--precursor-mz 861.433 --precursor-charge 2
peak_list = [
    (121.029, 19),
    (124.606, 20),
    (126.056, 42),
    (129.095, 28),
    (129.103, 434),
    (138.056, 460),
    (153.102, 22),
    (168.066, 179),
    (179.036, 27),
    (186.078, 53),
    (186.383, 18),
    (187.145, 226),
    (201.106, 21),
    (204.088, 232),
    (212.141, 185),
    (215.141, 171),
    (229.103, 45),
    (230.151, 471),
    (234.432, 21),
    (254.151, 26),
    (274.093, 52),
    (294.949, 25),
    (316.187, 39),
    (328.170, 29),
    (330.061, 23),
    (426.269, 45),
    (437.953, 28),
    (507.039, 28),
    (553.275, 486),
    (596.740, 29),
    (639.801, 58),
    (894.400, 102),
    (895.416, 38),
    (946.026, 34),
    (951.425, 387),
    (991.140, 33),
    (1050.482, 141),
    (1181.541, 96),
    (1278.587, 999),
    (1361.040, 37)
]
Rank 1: TLTKPMVGPEDAGSYR, high
Modifications: none; Theoretical neutral mass: 1720.8454 Da; Matched intensity: 65%; Bond coverage: 8 of 15; Protein: Izumo sperm-egg fusion protein 1 (IZUMO1, Q8IYV9); Protein's organism: Homo sapiens; Neutral mass: 1720.851 Da
Identified fragments:
- 187.145: a2
- 201.106: internal-PM-CO
- 212.141: internal-TK-H2O
- 215.141: b2
- 229.103: internal-PM
- 230.151: internal-TK
- 254.151: internal-VGP
- 316.187: b3
- 328.170: internal-PMV
- 426.269: b4-H2O
- 553.275: y5
- 639.801: y12 2+
- 894.400: y8
- 951.425: y9
- 1050.482: y10
- 1181.541: y11
- 1278.587: y12

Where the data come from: This one is from Homo sapiens. Which fragmentation method? HCD.